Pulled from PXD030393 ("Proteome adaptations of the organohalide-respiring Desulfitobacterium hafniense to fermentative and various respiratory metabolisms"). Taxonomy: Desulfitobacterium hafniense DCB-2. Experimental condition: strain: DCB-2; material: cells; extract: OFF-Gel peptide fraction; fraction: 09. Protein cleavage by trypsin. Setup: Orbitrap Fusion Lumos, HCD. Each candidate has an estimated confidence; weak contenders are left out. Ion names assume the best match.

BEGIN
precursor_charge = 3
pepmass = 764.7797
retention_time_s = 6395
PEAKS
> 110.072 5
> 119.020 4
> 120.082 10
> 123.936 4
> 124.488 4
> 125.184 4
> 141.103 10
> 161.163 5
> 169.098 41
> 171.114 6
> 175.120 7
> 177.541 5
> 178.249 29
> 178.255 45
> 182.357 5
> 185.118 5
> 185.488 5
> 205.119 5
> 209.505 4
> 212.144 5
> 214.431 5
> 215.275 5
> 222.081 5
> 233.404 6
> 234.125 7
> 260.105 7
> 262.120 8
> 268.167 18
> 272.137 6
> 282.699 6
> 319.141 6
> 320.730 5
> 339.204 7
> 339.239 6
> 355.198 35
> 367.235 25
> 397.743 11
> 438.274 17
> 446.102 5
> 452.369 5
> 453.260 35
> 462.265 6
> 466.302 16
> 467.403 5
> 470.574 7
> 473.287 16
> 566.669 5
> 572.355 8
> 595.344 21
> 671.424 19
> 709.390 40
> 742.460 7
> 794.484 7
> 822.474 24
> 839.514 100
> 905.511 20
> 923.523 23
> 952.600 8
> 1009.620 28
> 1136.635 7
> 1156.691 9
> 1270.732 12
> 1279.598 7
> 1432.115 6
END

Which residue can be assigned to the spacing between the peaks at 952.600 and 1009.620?
It works out to 57.020, which fits glycine (G) (residue mass 57.021).

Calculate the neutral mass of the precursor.
Using (m/z − 1.00728) × 3, the mass is 2291.317 Da.

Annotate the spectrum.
{"y8": 839.514, "int(PA)": 169.098, "b4": 709.390, "b6-H2O 2+": 453.260, "b4 2+": 355.198, "y10": 1009.620, "b1": 367.235, "b5": 822.474, "b6": 923.523, "b3": 595.344, "b6-H2O": 905.511, "y6": 671.424, "int(GLP)": 268.167, "int(PAVVA)": 438.274, "y4": 473.287, "b2": 466.302, "y12": 1270.732, "Imm-F": 120.082, "int(PA-CO)": 141.103, "y11": 1156.691, "y5": 572.355, "y9": 952.600, "int(NF)": 262.120, "y7": 742.460, "y1": 175.120, "int(GLPA)": 339.204, "int(NF-CO)": 234.125, "b8": 1136.635, "b6 2+": 462.265, "y2-NH3": 272.137, "int(NFG)": 319.141, "int(GL)": 171.114, "a1": 339.239, "y16 3+": 566.669, "Imm-H": 110.072}

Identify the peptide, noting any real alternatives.
[TMT6plex]-HVENITVNFGLPAVVAINR (confidence 0.99)